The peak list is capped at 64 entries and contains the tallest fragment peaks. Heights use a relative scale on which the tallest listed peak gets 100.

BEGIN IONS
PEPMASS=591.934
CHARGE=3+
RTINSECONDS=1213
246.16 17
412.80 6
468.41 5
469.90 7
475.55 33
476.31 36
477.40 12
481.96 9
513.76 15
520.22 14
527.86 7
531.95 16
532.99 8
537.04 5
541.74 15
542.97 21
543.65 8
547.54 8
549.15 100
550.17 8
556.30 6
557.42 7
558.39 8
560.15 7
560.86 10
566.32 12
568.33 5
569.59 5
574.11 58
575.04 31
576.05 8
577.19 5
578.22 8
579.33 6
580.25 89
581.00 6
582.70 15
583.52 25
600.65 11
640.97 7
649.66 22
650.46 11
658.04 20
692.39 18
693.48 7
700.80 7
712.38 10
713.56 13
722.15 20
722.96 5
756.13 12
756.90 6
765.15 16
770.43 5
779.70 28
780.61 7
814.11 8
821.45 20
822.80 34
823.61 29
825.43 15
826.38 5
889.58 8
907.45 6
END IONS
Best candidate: [Acetyl]-SSDQDHLKETDTEAR (0.99)
PTMs: acetylation on the N-terminus; Formula: C70H112N22O32; Monoisotopic mass: 1772.7813 Da; Intensity explained: 48%; Bond coverage: 11 of 14; Protein: Fe-S cluster assembly protein SufB (sufB, A0A6C0UQ70); Position in protein: 2-16; Protein's organism: Haloferax volcanii; Order not shown by the fragments: T10-D11, T12-E13, A14-R15
Fragment assignments: 246.16: y2 | 475.55: y8++ | 476.31: y4 | 481.96: y12+++ | 520.22: y13+++ | 531.95: y9++ | 541.74: b9++ | 549.15: y14+++ | 583.52: b10-H2O++ | 600.65: y10++ | 658.04: y11++ | 692.39: y6 | 693.48: y6 isotope | 712.38: b6 | 722.15: y12++ | 765.15: b13++ | 770.43: y13-H2O++ | 779.70: y13++ | 814.11: y14-H2O++ | 821.45: y7 | 822.80: y14++ | 825.43: b7 | 826.38: b7 isotope

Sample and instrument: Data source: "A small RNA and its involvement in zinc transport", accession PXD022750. Species: Haloferax volcanii. The sample: strain: H66; genotype: wild type; material: cells; extract: cytosolic fraction; medium: Hv-Ca medium with uracil; time: exponential phase (OD650 0.6-0.74). The proteins had been digested by trypsin. Instrument: LTQ Orbitrap Velos, CID. Fragment masses are of low resolution, good to about 0.5 m/z.